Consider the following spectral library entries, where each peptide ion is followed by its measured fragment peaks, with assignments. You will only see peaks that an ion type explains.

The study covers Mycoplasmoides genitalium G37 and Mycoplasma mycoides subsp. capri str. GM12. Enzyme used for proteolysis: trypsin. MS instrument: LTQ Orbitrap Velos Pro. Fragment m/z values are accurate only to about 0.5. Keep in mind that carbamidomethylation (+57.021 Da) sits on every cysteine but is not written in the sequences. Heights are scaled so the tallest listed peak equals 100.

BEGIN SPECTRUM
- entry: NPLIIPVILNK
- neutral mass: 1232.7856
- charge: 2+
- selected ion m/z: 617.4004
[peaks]
- 307.1=12 "b3-H2O"
- 325.2=27 "b3"
- 438.3=33 "b4"
- 534.3=19 "b5-NH3"
- 551.3=28 "b5"
- 608.4=12 "parent-H2O^2+"
- 683.5=81 "y6"
- 796.5=100 "y7"
- 909.6=71 "y8"
- 1022.7=18 "y9"
- 1119.7=24 "y10"
END SPECTRUM
Posterior probability: 0.99